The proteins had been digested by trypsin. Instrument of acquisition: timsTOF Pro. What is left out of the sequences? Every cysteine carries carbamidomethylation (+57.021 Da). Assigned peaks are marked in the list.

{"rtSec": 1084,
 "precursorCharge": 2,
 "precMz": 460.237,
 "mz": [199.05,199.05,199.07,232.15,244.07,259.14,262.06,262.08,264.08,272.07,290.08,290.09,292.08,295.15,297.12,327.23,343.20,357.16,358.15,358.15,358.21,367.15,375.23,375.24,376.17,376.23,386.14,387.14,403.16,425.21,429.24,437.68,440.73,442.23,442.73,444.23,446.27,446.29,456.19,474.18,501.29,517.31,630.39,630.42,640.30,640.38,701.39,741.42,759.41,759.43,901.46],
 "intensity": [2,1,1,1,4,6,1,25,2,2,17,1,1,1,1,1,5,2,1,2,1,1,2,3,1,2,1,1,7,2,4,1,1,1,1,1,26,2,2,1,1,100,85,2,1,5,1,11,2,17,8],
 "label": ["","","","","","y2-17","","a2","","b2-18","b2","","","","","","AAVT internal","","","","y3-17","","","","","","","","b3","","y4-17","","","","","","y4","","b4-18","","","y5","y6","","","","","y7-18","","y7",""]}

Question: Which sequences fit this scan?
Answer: CEIAAVTR
How sure: 99%
Also possible: none close

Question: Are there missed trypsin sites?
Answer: No, none.

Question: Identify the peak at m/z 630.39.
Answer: The m/z 630.39 peak is y6, meaning the last 6 residues (IAAVTR), charge 1+.

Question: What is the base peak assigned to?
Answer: The signal at m/z 517.31 is annotated y5: the last 5 residues (AAVTR), charge 1+.